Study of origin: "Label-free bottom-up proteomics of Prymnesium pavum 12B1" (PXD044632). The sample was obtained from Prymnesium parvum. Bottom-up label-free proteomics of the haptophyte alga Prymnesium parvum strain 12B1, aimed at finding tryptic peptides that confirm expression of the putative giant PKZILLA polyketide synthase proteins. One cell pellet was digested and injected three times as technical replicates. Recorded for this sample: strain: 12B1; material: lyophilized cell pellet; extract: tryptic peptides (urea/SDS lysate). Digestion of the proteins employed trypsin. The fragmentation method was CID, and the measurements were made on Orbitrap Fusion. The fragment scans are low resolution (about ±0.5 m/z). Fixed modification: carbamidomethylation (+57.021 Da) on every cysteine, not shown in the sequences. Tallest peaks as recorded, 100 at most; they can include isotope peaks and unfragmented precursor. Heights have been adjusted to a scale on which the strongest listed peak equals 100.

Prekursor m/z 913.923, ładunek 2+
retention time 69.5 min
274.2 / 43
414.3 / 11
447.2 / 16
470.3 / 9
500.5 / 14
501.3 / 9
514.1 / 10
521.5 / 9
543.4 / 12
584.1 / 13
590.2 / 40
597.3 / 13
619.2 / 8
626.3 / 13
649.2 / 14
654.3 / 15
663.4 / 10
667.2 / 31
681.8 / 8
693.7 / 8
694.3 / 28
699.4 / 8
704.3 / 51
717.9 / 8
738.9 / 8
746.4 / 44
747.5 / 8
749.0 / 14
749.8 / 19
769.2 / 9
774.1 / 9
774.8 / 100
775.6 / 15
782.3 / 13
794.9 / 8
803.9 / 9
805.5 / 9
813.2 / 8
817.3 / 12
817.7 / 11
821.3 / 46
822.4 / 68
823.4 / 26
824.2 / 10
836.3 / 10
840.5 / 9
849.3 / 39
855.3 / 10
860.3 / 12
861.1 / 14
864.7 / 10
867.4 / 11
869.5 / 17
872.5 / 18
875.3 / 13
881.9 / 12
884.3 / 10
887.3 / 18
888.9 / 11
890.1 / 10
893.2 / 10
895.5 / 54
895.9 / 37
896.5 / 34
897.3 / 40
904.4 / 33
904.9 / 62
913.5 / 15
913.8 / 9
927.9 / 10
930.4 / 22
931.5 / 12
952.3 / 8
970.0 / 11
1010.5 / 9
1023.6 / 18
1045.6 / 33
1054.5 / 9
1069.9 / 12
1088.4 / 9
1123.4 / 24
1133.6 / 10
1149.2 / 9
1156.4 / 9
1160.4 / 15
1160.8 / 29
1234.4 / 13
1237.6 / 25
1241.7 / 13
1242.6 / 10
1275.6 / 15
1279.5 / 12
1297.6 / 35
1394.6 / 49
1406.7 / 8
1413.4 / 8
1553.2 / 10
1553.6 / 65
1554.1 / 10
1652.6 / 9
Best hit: FMGPPHDDLINGGSDVR, high
Monoisotopic mass: 1825.8417 Da; Explained intensity: 40%; Protein: PSI domain-containing protein (AB1Y20_002843, A0AB34JA34); Residues: 1862-1878; Measured neutral mass: 1825.831 Da
What each peak is: y2 = 274.2 | y6 = 590.2 | y7 = 704.3 | y8 = 817.3 | y9 = 930.4 | y10 = 1045.6 | y11 = 1160.4 | y12 = 1297.6 | y13 = 1394.6 | y14(2+) = 746.4 | y15(2+) = 774.8 | y16(2+) = 840.5 | b6 = 667.2 | b7 = 782.3 | b8 = 897.3 | b9 = 1010.5 | b10 = 1123.4 | b11 = 1237.6 | b15 = 1553.6 | b16 = 1652.6 | b6-H2O = 649.2 | prec-H2O(2+) = 904.9 | y9 iso1 = 931.5